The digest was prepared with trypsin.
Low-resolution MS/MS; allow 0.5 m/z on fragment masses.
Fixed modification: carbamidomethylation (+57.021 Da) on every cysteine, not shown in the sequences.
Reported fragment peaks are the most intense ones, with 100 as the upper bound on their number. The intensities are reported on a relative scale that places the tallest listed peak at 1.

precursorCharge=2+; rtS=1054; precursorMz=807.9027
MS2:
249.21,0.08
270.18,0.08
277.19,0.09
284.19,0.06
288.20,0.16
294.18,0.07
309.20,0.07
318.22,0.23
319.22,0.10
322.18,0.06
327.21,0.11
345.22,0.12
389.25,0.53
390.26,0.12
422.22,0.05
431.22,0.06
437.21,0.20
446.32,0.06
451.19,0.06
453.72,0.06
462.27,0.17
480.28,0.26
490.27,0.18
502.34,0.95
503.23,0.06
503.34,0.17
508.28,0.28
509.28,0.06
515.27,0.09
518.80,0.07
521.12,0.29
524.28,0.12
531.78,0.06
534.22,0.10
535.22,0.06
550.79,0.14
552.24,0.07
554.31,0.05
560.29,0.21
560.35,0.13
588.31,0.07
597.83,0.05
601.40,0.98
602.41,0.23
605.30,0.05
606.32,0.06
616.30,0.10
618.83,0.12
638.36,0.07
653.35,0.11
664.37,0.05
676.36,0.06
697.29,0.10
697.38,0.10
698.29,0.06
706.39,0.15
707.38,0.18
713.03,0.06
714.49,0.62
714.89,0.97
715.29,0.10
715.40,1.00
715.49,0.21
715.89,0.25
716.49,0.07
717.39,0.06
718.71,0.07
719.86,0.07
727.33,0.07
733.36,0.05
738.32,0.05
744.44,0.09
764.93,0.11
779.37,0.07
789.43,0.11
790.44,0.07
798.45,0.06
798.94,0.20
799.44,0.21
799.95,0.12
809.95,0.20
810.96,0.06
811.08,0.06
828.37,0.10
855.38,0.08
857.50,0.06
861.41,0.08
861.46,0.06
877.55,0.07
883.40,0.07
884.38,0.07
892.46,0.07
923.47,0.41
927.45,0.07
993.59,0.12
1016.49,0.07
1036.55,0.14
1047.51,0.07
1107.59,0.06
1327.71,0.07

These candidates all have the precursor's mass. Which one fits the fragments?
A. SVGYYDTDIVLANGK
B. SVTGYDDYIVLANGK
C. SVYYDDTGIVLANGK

B (SVTGYDDYIVLANGK).

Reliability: confident, 99%
Peak annotations: 270.18: b3-18, 288.20: b3, 318.22: y3, 327.21: b4-18, 345.22: b4, 389.25: y4, 390.26: y4 isotope, 480.28: a5, 490.27: b5-18, 502.34: y5, 503.23: y5 isotope, 508.28: b5, 509.28: b5 isotope, 554.31: y10^2+, 601.40: y6, 602.41: y6 isotope, 605.30: b6-18, 664.37: y12^2+, 714.49: y7, 714.89: y13^2+, 738.32: b7, 798.94: precursor-18^2+, 877.55: y8, 883.40: b8-18, 1107.59: y10, 1327.71: y12